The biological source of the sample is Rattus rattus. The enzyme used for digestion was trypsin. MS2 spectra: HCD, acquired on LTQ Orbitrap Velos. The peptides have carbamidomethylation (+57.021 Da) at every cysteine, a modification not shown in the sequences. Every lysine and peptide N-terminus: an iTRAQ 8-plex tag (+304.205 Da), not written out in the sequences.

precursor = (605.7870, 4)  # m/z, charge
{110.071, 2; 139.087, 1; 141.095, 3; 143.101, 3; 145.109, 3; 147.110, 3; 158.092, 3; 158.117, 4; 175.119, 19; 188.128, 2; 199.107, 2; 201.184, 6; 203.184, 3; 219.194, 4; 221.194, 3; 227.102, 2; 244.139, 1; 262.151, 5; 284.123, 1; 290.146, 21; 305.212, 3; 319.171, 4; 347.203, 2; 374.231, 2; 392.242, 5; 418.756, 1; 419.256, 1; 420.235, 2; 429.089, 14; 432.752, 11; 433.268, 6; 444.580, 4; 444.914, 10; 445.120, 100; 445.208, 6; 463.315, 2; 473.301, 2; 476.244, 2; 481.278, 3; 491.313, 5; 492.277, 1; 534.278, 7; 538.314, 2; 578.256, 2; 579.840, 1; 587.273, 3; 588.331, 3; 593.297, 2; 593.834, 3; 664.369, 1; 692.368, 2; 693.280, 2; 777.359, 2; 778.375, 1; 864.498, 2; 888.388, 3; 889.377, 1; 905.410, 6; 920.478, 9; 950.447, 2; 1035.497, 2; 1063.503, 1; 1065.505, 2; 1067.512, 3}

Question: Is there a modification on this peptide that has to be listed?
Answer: No, none.

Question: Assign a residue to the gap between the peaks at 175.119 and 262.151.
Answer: With a residue mass of 87.032, serine (S) matches the gap of 87.032.

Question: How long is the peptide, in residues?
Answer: Peptide length = 19 residues.

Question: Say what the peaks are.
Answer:
175.12 → y1 +R
262.15 → y2 +S
319.17 → y3 +G
578.26 → y6 +GSD
693.28 → y7 +D
864.50 → b4
432.75 → b4^2
481.28 → b5^2 +P
593.83 → b7^2 +PQ
950.45 → b14^2
158.09 → y1-17
244.14 → y2-18
305.21 → intact tag

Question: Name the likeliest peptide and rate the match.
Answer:
1. RFQQPPQPEGEEDGSDGSR	99%

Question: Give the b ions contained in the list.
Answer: b4, b5, b7 and b14.

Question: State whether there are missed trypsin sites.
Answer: The number of missed sites is 1: after R1.

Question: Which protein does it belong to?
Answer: tRNA (cytosine(34)-C(5))-methyltransferase (Nsun2, D4A3S8, Rattus norvegicus), residues 34 to 52.